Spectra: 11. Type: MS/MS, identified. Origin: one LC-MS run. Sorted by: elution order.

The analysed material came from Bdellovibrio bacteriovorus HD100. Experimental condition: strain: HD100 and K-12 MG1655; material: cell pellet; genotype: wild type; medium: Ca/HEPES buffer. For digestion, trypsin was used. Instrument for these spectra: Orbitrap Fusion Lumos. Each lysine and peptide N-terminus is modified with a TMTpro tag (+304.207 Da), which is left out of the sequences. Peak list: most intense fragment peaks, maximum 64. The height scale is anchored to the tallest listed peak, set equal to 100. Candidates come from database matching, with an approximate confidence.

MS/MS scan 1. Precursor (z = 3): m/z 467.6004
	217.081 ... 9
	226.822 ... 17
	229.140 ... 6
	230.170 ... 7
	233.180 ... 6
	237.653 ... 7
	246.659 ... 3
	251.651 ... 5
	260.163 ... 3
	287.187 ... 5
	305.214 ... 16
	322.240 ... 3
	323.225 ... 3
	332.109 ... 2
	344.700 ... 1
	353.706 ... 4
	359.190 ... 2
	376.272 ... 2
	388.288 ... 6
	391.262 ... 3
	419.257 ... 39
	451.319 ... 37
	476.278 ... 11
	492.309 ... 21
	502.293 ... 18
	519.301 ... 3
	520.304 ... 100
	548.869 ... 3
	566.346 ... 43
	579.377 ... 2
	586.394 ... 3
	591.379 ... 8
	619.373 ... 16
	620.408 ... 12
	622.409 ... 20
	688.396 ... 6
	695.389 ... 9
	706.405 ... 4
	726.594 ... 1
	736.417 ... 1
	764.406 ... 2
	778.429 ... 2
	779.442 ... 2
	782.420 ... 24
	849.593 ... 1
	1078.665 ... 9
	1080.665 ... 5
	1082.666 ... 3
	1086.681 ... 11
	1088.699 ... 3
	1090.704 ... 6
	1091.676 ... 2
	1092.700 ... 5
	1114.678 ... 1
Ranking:
- NTVSEDK 99%
Backbone bonds with an ion: 6 of 6
Neutral mass: 1399.779 Da
Fragment matches: 217.081 (internal-SE); 305.214 (tag ion); 332.109 (internal-SED); 391.262 (a1+); 419.257 (b1+); 451.319 (y1+); 492.309 (a2+); 502.293 (b2-H2O+); 520.304 (b2+); 566.346 (y2+); 591.379 (a3+); 619.373 (b3+); 688.396 (b4-H2O+); 695.389 (y3+); 706.405 (b4+); 764.406 (y4-H2O+); 782.420 (y4+)

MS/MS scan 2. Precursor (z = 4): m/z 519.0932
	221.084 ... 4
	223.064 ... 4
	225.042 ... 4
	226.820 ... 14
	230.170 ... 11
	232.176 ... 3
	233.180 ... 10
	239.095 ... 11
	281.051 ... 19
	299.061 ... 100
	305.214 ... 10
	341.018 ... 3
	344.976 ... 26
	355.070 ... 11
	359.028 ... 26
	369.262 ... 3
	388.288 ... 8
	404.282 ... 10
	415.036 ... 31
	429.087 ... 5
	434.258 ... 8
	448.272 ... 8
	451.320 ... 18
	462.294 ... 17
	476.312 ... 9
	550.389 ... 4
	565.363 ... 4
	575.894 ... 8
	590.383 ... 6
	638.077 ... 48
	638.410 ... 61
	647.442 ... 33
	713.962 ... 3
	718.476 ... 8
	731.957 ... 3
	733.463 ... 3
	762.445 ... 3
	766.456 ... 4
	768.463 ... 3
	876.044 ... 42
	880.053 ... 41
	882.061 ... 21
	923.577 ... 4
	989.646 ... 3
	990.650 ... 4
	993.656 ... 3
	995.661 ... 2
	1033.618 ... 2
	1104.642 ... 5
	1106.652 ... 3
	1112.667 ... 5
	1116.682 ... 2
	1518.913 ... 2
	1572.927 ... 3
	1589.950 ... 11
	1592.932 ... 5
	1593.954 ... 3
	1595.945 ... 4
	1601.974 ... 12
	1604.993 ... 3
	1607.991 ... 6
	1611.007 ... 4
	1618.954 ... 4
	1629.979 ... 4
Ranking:
- KADKAPVK 90%
Backbone bonds with an ion: 6 of 7
Neutral mass: 2072.344 Da
Fragment matches: 305.214 (tag ion); 369.262 (b1++); 451.320 (y1+); 462.294 (b3++); 476.312 (b5+++); 550.389 (y2+); 575.894 (y5++); 647.442 (y3+); 713.962 (b5++); 718.476 (y4+); 923.577 (b3+)

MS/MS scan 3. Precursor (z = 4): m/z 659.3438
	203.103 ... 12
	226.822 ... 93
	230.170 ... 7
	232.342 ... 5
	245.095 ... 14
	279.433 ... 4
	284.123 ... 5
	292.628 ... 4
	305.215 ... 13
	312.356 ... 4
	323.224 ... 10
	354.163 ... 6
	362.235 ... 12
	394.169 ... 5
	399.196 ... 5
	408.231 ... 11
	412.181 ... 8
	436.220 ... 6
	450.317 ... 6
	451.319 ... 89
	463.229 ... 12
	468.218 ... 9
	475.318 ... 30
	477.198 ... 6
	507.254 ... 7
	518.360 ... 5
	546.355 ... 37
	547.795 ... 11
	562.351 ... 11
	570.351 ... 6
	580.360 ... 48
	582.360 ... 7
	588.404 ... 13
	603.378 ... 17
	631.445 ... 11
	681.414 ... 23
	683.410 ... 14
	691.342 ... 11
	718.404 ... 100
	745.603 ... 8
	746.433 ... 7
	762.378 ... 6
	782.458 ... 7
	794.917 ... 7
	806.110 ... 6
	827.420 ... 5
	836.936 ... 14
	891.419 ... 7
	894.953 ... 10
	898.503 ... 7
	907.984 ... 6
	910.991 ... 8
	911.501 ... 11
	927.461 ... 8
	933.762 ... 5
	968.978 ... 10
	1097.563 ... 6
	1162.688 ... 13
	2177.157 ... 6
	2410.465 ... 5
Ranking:
- GLQDPM[Oxidation]PIDHIDAETTEK 99%
Backbone bonds with an ion: 11 of 17
Neutral mass: 2633.346 Da
Fragment matches: 203.103 (internal-TT); 245.095 (internal-PM[Oxidation]); 305.215 (tag ion); 362.235 (b1+); 451.319 (y1+); 463.229 (internal-PIDH); 475.318 (b2+); 562.351 (y2-H2O+); 580.360 (y2+); 603.378 (b3+); 681.414 (y3+); 691.342 (internal-PIDHID); 718.404 (b4+); 782.458 (y4+); 836.936 (y12++); 911.501 (y5+); 1097.563 (y7+)

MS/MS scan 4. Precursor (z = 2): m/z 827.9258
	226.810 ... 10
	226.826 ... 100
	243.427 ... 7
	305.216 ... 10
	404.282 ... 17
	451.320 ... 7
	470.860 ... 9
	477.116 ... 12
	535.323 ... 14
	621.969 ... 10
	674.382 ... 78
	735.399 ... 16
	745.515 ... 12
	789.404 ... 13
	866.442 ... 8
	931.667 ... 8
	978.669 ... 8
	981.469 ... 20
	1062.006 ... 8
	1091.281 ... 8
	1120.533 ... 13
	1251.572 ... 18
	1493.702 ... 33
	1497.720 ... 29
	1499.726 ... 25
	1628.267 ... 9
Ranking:
- VMAEMDGETIVR 90%
Backbone bonds with an ion: 5 of 11
Neutral mass: 1653.837 Da
Fragment matches: 305.216 (tag ion); 404.282 (b1+); 535.323 (b2+); 674.382 (y6+); 735.399 (b4+); 789.404 (y7+); 866.442 (b5+); 981.469 (b6+); 1120.533 (y10+); 1251.572 (y11+)

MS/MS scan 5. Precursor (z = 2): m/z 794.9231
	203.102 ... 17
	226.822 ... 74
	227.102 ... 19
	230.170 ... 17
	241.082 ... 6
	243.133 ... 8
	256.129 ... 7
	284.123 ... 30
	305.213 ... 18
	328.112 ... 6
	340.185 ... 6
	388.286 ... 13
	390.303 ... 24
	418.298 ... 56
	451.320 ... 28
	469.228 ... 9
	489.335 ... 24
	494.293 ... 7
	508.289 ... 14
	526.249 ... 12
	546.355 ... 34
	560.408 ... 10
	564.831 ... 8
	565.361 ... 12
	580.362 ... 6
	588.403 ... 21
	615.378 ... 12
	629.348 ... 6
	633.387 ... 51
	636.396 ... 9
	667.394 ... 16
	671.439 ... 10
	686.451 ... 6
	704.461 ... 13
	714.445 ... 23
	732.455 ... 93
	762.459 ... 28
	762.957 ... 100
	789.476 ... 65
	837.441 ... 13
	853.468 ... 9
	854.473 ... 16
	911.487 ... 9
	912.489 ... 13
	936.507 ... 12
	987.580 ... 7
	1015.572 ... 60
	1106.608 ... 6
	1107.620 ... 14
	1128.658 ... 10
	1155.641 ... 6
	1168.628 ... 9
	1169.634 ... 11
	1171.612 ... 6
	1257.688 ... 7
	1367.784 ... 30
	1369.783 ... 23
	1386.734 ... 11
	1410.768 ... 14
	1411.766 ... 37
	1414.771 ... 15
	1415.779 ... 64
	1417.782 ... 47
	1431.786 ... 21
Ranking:
- LQSVGPELEESP 99%
Backbone bonds with an ion: 9 of 11
Neutral mass: 1587.832 Da
Fragment matches: 203.102 (y2+); 284.123 (internal-GPE); 305.213 (tag ion); 340.185 (internal-PEL); 390.303 (a1+); 418.298 (b1+); 469.228 (internal-PELE); 546.355 (b2+); 615.378 (b3-H2O+); 633.387 (b3+); 704.461 (a4+); 714.445 (b4-H2O+); 732.455 (b4+); 789.476 (b5+); 987.580 (a7+); 1015.572 (b7+); 1128.658 (b8+); 1257.688 (b9+); 1386.734 (b10+)

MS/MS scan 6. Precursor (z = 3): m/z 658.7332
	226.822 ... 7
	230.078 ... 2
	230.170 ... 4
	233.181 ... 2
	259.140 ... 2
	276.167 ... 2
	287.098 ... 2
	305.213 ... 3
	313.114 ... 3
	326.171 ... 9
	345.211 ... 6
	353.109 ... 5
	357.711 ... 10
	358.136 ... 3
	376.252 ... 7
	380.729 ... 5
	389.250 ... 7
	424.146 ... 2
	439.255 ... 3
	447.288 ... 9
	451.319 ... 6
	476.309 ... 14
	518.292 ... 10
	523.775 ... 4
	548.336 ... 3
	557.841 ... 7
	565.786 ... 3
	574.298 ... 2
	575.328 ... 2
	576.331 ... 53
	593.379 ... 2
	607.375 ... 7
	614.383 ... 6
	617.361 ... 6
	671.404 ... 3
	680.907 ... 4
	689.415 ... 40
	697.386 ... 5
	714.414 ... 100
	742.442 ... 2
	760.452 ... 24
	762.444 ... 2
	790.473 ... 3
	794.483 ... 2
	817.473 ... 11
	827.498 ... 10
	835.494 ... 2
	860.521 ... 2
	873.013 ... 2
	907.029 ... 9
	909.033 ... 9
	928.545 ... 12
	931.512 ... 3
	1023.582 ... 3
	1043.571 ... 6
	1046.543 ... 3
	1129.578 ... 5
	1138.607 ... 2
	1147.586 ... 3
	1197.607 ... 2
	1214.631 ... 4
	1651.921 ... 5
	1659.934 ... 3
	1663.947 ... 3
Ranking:
- KVDYVFYK 90%
Backbone bonds with an ion: 6 of 7
Neutral mass: 1973.178 Da
Fragment matches: 305.213 (tag ion); 451.319 (y1+); 476.309 (b3++); 557.841 (b4++); 607.375 (b5++); 614.383 (y2+); 680.907 (b6++); 762.444 (b7++); 860.521 (y4+); 1023.582 (y5+); 1138.607 (y6+)
Another precursor seems to contribute: AAELAGNDTIPVEITR, charge 3, m/z 658.70; its peaks: 276.167 (y2+); 389.250 (y3+); 447.288 (b2+); 518.292 (y4+); 576.331 (b3+); 617.361 (y5+); 689.415 (b4+); 714.414 (y6+); 760.452 (b5+); 817.473 (b6+); 827.498 (y7+); 928.545 (y8+); 931.512 (b7+); 1043.571 (y9+); 1046.543 (b8+); 1147.586 (b9+); 1214.631 (y11+)

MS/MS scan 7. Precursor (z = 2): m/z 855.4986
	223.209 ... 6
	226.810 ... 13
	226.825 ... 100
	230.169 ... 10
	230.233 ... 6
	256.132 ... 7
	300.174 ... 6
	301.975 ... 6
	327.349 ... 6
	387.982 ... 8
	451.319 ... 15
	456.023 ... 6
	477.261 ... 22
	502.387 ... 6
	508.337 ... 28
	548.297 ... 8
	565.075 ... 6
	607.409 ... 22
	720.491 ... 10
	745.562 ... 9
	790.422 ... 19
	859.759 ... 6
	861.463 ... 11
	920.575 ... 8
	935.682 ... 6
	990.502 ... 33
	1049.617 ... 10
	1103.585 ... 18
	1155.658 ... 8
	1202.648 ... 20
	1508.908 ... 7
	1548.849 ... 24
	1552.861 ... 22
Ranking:
- GDALEAEIVGK 99%
Backbone bonds with an ion: 9 of 10
Neutral mass: 1708.983 Da
Fragment matches: 451.319 (y1+); 477.261 (b2+); 508.337 (y2+); 548.297 (b3+); 607.409 (y3+); 720.491 (y4+); 790.422 (b5+); 861.463 (b6+); 920.575 (y6+); 990.502 (b7+); 1049.617 (y7+); 1103.585 (b8+); 1202.648 (b9+)

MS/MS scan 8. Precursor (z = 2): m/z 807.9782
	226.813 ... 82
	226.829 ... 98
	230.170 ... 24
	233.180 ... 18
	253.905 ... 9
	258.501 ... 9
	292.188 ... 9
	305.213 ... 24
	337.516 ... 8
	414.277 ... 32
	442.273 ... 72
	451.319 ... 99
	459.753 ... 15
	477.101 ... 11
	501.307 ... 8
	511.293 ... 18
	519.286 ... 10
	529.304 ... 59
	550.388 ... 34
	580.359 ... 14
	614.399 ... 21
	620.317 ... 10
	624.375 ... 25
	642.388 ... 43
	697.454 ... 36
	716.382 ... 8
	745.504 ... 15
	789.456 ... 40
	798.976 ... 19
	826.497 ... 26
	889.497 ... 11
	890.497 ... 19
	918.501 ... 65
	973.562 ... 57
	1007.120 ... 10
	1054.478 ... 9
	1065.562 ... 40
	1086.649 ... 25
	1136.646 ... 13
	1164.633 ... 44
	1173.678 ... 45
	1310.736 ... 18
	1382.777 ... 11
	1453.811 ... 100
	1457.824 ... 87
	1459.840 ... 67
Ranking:
- HSIFEFVK 99%
Backbone bonds with an ion: 7 of 7
Neutral mass: 1613.942 Da
Fragment matches: 305.213 (tag ion); 414.277 (a1+); 442.273 (b1+); 451.319 (y1+); 459.753 (b5++); 501.307 (a2+); 511.293 (b2-H2O+); 529.304 (b2+); 550.388 (y2+); 614.399 (a3+); 624.375 (b3-H2O+); 642.388 (b3+); 697.454 (y3+); 789.456 (b4+); 798.976 (p-H2O++); 826.497 (y4+); 918.501 (b5+); 973.562 (y5+); 1065.562 (b6+); 1086.649 (y6+); 1136.646 (a7+); 1164.633 (b7+); 1173.678 (y7+)

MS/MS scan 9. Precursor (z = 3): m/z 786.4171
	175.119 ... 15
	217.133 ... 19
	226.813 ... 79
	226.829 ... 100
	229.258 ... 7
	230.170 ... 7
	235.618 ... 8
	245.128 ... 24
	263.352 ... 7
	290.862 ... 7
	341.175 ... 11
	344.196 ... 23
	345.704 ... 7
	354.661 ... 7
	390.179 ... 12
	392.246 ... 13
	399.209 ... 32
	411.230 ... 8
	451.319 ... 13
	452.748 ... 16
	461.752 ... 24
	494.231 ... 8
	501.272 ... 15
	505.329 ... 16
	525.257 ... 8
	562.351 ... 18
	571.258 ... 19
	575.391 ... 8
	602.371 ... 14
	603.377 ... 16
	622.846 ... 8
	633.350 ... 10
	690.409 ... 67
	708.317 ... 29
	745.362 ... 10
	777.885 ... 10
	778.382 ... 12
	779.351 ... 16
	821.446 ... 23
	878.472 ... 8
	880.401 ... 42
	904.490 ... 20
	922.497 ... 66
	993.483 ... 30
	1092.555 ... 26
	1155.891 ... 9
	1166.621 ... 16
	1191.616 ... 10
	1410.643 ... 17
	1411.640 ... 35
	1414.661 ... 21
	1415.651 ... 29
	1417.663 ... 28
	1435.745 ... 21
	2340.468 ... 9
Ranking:
- SLGQMTPFVVLTAHGDHSR 99%
Backbone bonds with an ion: 15 of 18
Neutral mass: 2356.229 Da
Fragment matches: 175.119 (y1+); 217.133 (internal-PF-CO); 245.128 (internal-PF); 344.196 (internal-PFV); 354.661 (y6++); 390.179 (y7++); 392.246 (b1+); 399.209 (y3+); 505.329 (b2+); 562.351 (b3+); 571.258 (y5+); 690.409 (b4+); 708.317 (y6+); 779.351 (y7+); 821.446 (b5+); 880.401 (y8+); 904.490 (b6-H2O+); 922.497 (b6+); 993.483 (y9+); 1092.555 (y10+); 1166.621 (b8+); 1191.616 (y11+); 1435.745 (y13+)

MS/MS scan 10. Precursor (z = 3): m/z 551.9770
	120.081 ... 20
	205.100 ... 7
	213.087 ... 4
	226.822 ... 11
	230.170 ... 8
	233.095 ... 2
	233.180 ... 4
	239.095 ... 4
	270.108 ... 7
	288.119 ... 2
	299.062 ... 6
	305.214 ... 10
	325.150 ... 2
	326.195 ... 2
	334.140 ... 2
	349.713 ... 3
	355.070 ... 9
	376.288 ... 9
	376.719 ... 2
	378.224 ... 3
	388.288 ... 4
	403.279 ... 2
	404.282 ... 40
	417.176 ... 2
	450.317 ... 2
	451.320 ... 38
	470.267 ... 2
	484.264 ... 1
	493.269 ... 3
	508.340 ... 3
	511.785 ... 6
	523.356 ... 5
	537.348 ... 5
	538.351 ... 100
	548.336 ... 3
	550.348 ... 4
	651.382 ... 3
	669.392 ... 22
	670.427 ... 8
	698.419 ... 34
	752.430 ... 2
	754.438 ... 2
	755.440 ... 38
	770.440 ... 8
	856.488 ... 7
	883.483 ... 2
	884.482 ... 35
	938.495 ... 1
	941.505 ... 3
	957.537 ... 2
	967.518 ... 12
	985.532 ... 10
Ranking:
- VFFGETMSK 99%
Backbone bonds with an ion: 7 of 8
Neutral mass: 1652.909 Da
Fragment matches: 120.081 (imm(F)); 205.100 (internal-TM-CO); 233.095 (internal-TM); 270.108 (internal-GET-H2O); 288.119 (internal-GET); 305.214 (tag ion); 326.195 (y3-H2O++); 334.140 (internal-FGE); 376.288 (a1+); 376.719 (y4-H2O++); 404.282 (b1+); 451.320 (y1+); 523.356 (a2+); 538.351 (y2+); 651.382 (y3-H2O+); 669.392 (y3+); 670.427 (a3+); 698.419 (b3+); 752.430 (y4-H2O+); 755.440 (b4+); 770.440 (y4+); 856.488 (a5+); 884.482 (b5+); 938.495 (y6-H2O+); 957.537 (a6+); 967.518 (b6-H2O+); 985.532 (b6+)

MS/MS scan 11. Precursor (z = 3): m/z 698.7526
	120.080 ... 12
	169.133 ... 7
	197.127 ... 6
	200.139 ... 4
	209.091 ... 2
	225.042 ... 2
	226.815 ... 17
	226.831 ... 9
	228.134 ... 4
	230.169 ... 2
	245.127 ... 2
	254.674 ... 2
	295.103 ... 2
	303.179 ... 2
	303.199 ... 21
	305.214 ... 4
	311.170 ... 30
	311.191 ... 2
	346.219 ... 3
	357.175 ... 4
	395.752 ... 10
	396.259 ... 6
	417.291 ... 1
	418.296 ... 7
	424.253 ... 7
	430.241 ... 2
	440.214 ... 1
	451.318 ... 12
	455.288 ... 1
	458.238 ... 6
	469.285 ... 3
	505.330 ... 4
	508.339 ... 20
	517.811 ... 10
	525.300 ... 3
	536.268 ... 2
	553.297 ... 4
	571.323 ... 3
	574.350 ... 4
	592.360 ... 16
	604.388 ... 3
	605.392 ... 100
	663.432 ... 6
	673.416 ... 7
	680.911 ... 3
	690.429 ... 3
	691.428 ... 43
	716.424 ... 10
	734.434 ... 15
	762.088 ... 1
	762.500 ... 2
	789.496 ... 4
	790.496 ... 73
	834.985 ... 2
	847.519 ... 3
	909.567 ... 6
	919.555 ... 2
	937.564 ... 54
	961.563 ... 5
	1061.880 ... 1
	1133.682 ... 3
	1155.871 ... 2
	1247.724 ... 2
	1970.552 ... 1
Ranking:
- LSSVVFPVNIEPGK 99%
Backbone bonds with an ion: 12 of 13
Neutral mass: 2093.236 Da
Fragment matches: 120.080 (imm(F)); 169.133 (internal-PV-CO); 197.127 (internal-PV); 200.139 (internal-NI-CO); 228.134 (internal-NI); 245.127 (internal-FP); 254.674 (y2++); 303.199 (y3++); 305.214 (tag ion); 311.170 (internal-PVN); 357.175 (internal-NIE); 418.296 (b1+); 424.253 (internal-PVNI); 451.318 (y1+); 458.238 (internal-FPVN); 505.330 (b2+); 508.339 (y2+); 553.297 (internal-PVNIE); 574.350 (b3-H2O+); 592.360 (b3+); 605.392 (y3+); 663.432 (a4+); 673.416 (b4-H2O+); 691.428 (b4+); 716.424 (y4-H2O+); 734.434 (y4+); 762.500 (a5+); 790.496 (b5+); 847.519 (y5+); 909.567 (a6+); 919.555 (b6-H2O+); 937.564 (b6+); 961.563 (y6+); 1133.682 (b8+); 1247.724 (b9+)